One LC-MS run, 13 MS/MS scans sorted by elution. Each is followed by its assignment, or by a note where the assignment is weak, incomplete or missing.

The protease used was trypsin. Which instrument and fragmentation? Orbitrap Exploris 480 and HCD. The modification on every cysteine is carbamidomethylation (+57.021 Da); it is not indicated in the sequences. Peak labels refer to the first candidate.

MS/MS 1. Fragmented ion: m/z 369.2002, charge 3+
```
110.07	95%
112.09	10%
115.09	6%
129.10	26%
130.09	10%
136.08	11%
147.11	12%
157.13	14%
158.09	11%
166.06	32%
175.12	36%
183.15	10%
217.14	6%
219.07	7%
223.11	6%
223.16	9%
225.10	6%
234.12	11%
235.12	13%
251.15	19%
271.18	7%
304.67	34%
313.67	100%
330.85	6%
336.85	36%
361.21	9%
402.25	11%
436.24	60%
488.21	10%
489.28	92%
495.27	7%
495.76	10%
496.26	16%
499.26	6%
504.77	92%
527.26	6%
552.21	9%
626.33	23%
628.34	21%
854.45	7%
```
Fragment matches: 175.12 (y1+ +R); 402.25 (y3+ +NL); 628.34 (y5+ +PE); 436.24 (y7++ +SR); 504.77 (y8++ +H); 336.85 (y8+++); 235.12 (b2+ +PH); 158.09 (y1-NH3+); 271.18 (y2-NH3+); 854.45 (y7-NH3+); 495.76 (y8-H2O++); 496.26 (y8-NH3++); 225.10 (internal HS); 110.07 (imm. H); 112.09 (imm. R-NH3)
First choice: PHSRPENLR [99%]
Modified residues: none
Formula: C46H76N18O14
Matched intensity: 47%
Backbone bonds with an ion: 5 of 8
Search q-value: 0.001
Cleavage: one end was not made by the enzyme
Residues whose order the peaks leave open: S3-R4, P5-E6, N7-L8

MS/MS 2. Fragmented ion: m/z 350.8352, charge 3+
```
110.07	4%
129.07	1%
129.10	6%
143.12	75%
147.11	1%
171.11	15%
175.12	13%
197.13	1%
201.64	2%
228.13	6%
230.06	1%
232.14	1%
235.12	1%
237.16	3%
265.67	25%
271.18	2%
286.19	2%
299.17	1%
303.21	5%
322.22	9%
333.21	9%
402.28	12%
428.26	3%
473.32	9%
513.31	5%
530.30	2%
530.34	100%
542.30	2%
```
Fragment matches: 175.12 (y1+ +R); 232.14 (y2+ +G); 428.26 (y4+ +PV); 542.30 (y5+ +N); 110.07 (imm. H)
First choice: CNPHNPVGR [80%]

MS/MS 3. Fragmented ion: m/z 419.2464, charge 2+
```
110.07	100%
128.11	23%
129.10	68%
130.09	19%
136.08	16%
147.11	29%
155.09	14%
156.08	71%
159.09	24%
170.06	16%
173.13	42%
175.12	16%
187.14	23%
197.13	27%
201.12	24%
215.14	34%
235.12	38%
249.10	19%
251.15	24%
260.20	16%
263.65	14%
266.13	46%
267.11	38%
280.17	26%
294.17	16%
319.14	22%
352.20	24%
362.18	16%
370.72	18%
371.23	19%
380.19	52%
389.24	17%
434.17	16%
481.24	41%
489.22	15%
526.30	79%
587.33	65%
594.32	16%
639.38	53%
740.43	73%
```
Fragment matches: none made
First choice: unassigned

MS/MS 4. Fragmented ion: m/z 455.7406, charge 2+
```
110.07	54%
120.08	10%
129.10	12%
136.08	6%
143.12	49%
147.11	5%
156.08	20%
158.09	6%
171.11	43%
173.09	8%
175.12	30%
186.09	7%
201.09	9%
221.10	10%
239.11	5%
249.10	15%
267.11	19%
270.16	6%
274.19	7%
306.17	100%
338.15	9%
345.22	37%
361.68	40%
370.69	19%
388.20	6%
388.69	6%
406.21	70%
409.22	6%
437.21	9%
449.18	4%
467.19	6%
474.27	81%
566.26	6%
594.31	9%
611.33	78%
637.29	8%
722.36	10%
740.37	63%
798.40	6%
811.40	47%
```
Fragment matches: 175.12 (y1+ +R); 274.19 (y2+ +V); 345.22 (y3+ +A); 474.27 (y4+ +E); 611.33 (y5+ +H); 306.17 (y5++); 740.37 (y6+ +E); 370.69 (y6++); 811.40 (y7+ +A); 406.21 (y7++); 171.11 (b2+ +VA); 437.21 (b4+ +EH); 566.26 (b5+ +E); 637.29 (b6+ +A); 158.09 (y1-NH3+); 722.36 (y6-H2O+); 361.68 (y6-H2O++); 143.12 (a2+); 409.22 (a4+); 173.09 (internal AE-CO); 201.09 (internal AE); 239.11 (internal EH-CO); 249.10 (internal EH-H2O); 267.11 (internal EH); 338.15 (internal AEH); 467.19 (internal AEHE); 110.07 (imm. H)
First choice: VAEHEAVR [99%]
Modified residues: none
Formula: C38H63N13O13
Matched intensity: 89%
Backbone bonds with an ion: 7 of 7
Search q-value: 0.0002
Cleavage: one end was not made by the enzyme
Residues whose order the peaks leave open: none

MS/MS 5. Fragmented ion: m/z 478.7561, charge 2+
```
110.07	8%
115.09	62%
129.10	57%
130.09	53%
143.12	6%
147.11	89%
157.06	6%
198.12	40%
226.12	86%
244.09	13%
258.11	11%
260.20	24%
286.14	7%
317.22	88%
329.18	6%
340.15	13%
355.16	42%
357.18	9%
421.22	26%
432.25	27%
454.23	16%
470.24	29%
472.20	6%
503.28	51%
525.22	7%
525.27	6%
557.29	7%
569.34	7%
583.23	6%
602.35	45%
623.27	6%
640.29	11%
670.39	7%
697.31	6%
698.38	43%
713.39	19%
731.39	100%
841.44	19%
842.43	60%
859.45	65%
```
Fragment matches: 147.11 (y1+ +K); 260.20 (y2+ +L); 317.22 (y3+ +G); 432.25 (y4+ +D); 503.28 (y5+ +A); 602.35 (y6+ +V); 731.39 (y7+ +E); 859.45 (y8+ +Q); 226.12 (b2+ +PQ); 355.16 (b3+ +E); 454.23 (b4+ +V); 640.29 (b6+ +AD); 697.31 (b7+ +G); 129.10 (y1-H2O+); 130.09 (y1-NH3+); 713.39 (y7-H2O+); 841.44 (y8-H2O+); 842.43 (y8-NH3+); 421.22 (y8-H2O++); 623.27 (b6-NH3+); 198.12 (a2+); 470.24 (prec-NH3++); 244.09 (internal ADG); 258.11 (internal QE); 286.14 (internal VAD); 357.18 (internal QEV)
First choice: PQEVADGLK [99%]
Modified residues: none
Formula: C41H69N11O15
Matched intensity: 84%
Backbone bonds with an ion: 8 of 8
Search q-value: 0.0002
Cleavage: one end was not made by the enzyme
Residues whose order the peaks leave open: none

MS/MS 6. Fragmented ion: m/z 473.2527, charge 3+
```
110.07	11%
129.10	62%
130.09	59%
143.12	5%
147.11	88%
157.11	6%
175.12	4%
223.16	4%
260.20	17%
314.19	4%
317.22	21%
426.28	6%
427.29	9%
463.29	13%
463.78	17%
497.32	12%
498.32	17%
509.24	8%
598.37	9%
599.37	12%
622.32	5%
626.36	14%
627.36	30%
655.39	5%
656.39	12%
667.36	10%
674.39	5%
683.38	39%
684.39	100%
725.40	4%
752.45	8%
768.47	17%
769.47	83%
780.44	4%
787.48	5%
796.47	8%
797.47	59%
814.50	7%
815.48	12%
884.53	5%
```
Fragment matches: 147.11 (y1+ +K); 260.20 (y2+ +L); 725.40 (y6+); 509.24 (b4+); 622.32 (b5+ +I); 129.10 (y1-H2O+); 130.09 (y1-NH3+); 223.16 (a2+); 110.07 (imm. H)
First choice: HIEEIAAEHQLK [85%]
Modified residues: none
Formula: C62H100N18O20
Matched intensity: 32%
Backbone bonds with an ion: 5 of 11
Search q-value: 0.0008
Cleavage: one end was not made by the enzyme
Residues whose order the peaks leave open: H1-E4, A7-Q10

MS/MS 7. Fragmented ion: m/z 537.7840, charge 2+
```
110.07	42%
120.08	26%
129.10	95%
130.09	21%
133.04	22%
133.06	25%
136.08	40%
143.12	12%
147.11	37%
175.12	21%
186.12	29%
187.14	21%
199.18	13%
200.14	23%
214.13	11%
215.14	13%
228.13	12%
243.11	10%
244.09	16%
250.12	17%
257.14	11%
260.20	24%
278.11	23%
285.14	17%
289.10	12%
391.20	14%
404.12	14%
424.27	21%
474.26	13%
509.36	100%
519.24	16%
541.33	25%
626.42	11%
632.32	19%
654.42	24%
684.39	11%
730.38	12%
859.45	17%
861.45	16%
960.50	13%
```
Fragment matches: 133.06 (y1+ +N); 541.33 (b5+); 654.42 (b6+ +I); 243.11 (y2-H2O+); 244.09 (y2-NH3+); 404.12 (y3-NH3+); 626.42 (a6+); 133.04 (imm. C(cam))
First choice: KLEGLICQN [85%]
Modified residues: only the fixed ones
Formula: C45H79N13O15S
Matched intensity: 16%
Backbone bonds with an ion: 3 of 8
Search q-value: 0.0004
Cleavage: one end was not made by the enzyme
Residues whose order the peaks leave open: K1-L5, C7-Q8

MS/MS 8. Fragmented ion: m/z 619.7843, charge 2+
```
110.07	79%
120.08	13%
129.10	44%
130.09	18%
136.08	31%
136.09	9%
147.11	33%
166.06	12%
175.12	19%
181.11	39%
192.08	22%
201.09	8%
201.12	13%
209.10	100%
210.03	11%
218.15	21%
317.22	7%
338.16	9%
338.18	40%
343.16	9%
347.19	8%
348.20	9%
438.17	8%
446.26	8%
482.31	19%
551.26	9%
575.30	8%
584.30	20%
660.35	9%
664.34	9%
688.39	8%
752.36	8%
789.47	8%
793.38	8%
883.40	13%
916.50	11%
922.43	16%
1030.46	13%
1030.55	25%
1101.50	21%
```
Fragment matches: 175.12 (y1+ +R); 338.18 (y2+ +Y); 752.36 (y6+); 883.40 (y7+ +M); 1030.46 (y8+ +F); 1101.50 (y9+ +A); 551.26 (y9++); 209.10 (b2+ +HA); 338.16 (b3-H2O+); 181.11 (a2+); 110.07 (imm. H); 120.08 (imm. F); 136.08 (imm. Y)
First choice: HAFMGEIDYR [99%]
Modified residues: none
Formula: C55H79N15O16S
Matched intensity: 51%
Backbone bonds with an ion: 6 of 9
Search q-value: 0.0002
Cleavage: one end was not made by the enzyme
Residues whose order the peaks leave open: G5-D8

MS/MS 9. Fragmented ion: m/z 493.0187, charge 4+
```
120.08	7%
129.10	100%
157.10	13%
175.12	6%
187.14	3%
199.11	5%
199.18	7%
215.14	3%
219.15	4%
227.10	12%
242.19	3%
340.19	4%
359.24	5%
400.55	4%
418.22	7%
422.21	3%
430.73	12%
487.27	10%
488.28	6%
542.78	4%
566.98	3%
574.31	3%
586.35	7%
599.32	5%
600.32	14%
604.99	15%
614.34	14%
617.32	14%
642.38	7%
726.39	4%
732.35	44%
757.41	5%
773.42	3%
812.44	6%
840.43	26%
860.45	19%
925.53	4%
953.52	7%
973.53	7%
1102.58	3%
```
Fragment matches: 175.12 (y1+ +R); 359.24 (y3+ +LA); 488.28 (y4+ +E); 617.32 (y5+ +E); 732.35 (y6+ +D); 860.45 (y7+ +K); 430.73 (y7++); 973.53 (y8+ +I); 487.27 (y8++); 1102.58 (y9+ +E); 600.32 (y10++ +P); 400.55 (y10+++); 566.98 (y14+++); 604.99 (y15+++ +N); 157.10 (b2+ +GV); 574.31 (b5+ +NFR); 599.32 (y5-H2O+); 422.21 (y7-NH3++); 542.78 (y9-H2O++); 129.10 (a2+); 199.11 (internal PE-CO); 227.10 (internal PE); 242.19 (internal IK); 340.19 (internal PEI); 418.22 (internal NFR); 120.08 (imm. F)
First choice: GVNFRPVPEIKDEELAR [99%]
Modified residues: none
Formula: C87H141N25O27
Matched intensity: 77%
Backbone bonds with an ion: 12 of 16
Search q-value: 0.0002
Cleavage: one end was not made by the enzyme
Residues whose order the peaks leave open: G1-V2, F4-R5, P6-V7, L15-A16

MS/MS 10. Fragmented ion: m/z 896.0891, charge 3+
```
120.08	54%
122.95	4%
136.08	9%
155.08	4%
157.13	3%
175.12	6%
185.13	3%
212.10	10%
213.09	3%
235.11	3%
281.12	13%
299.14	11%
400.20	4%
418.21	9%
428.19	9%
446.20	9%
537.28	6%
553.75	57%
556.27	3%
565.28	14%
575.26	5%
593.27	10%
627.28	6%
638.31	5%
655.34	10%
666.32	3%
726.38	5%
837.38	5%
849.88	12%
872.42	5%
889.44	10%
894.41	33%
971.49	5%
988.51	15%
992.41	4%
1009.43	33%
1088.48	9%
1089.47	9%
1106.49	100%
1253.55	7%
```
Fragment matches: 175.12 (y1+ +R); 537.28 (y4+ +NTF); 666.32 (y5+ +E); 837.38 (y7+ +GN); 894.41 (y8+ +G); 1009.43 (y9+ +N[Deamidated]); 1106.49 (y10+ +P); 553.75 (y10++); 1253.55 (y11+ +F); 627.28 (y11++); 849.88 (y16++); 185.13 (b2+ +AL); 556.27 (b5+ +EQN); 655.34 (b6+ +V); 726.38 (b7+ +A); 889.44 (b8+ +Y); 988.51 (b9+ +V); 992.41 (y9-NH3+); 1088.48 (y10-H2O+); 1089.47 (y10-NH3+); 638.31 (b6-NH3+); 872.42 (b8-NH3+); 971.49 (b9-NH3+); 157.13 (a2+); 155.08 (internal PG); 212.10 (internal PGG); 213.09 (internal PN[Deamidated]); 235.11 (internal AY); 299.14 (internal PGGS); 446.20 (internal PGGSF); 593.27 (internal PGGSFF); 120.08 (imm. F); 136.08 (imm. Y)
First choice: ALEQNVAYVPGGSFFPN[Deamidated]GGNENTFR [99%]
Modified residues: deamidation on N17
Formula: C120H172N32O39
Matched intensity: 89%
Backbone bonds with an ion: 14 of 24
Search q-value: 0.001
Residues whose order the peaks leave open: A1-L2, E3-N5, P10-F14, G19-N20, N22-F24

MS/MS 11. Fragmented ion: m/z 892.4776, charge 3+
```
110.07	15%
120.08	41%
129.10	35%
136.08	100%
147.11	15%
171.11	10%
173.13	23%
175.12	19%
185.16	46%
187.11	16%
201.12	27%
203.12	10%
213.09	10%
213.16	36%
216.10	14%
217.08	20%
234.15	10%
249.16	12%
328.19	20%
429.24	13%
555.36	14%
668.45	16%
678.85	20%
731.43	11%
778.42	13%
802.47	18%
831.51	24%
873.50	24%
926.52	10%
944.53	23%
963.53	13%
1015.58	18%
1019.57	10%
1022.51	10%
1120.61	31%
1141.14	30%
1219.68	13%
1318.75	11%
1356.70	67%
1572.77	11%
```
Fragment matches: 175.12 (y1+ +R); 555.36 (y5+); 668.45 (y6+ +L); 831.51 (y7+ +Y); 1318.75 (y11+); 1141.14 (y20++); 136.08 (imm. Y)
First choice: GSYSPGIIRPVDDPNYLYLALPVR [90%]
Modified residues: none
Formula: C124H191N31O35
Matched intensity: 24%
Backbone bonds with an ion: 6 of 23
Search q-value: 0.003
Cleavage: one end was not made by the enzyme
Residues whose order the peaks leave open: G1-S4, P5-D13, P14-L17, A20-V23

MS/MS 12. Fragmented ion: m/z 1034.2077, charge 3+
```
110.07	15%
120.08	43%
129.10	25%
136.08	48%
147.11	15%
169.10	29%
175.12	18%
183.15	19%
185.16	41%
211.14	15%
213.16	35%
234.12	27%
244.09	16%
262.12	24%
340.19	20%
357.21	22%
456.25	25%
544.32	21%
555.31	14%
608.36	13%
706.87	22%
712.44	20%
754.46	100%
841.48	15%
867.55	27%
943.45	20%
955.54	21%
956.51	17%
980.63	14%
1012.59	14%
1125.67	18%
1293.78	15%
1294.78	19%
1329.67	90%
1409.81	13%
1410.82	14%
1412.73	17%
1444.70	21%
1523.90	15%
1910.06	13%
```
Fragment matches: 147.11 (y1+ +K); 544.32 (y4+ +HFL); 754.46 (y6+ +PL); 867.55 (y7+ +I); 980.63 (y8+ +I); 213.16 (b2+ +VL); 456.25 (b4+ +EN); 555.31 (b5+ +V); 129.10 (y1-H2O+); 185.16 (a2+); 183.15 (internal PI-CO); 211.14 (internal PI); 244.09 (internal EN); 340.19 (internal IEP); 608.36 (internal PLHFL); 110.07 (imm. H); 120.08 (imm. F)
First choice: VLENVGM[Oxidation]TSIEPIEFEGQQ[Deamidated]IIPLHFLK picked at isotope +2 [45%]; VLENVGM[Oxidation]TSIEPIEFEGQ[Deamidated]QIIPLHFLK picked at isotope +2 [40%]; VLENVGM[Oxidation]TSIEPIEFEGQQIIPLHFLK picked at isotope +3 [5%]

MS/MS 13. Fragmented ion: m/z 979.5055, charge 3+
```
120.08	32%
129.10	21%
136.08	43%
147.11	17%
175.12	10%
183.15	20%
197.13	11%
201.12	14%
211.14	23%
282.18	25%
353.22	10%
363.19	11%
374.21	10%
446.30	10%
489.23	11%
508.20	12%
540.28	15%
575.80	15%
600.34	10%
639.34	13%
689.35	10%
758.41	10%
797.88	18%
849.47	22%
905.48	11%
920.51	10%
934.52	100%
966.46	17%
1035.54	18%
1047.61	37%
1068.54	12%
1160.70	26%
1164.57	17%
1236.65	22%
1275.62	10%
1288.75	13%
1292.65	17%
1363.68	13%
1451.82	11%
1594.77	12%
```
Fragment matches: 147.11 (y1+ +K); 363.19 (y3+ +TD); 639.34 (y5+ +YL); 849.47 (y7+ +PI); 920.51 (y8+ +A); 1035.54 (y9+ +D); 1164.57 (y10+ +E); 1363.68 (y12+ +AQ); 966.46 (b10+); 1292.65 (b14+); 129.10 (y1-H2O+); 1275.62 (b14-NH3+); 282.18 (internal APL); 353.22 (internal AAPL); 374.21 (internal PIY); 136.08 (imm. Y)
First choice: AGNPNNLVDALAAAPLAAQEDAPIYLTDK [90%]
Modified residues: none
Formula: C129H206N34O44
Matched intensity: 37%
Backbone bonds with an ion: 10 of 28
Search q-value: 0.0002
Cleavage: one end was not made by the enzyme
Residues whose order the peaks leave open: A1-A10, L11-A14, P15-A17, A18-Q19, P23-I24, Y25-L26, T27-D28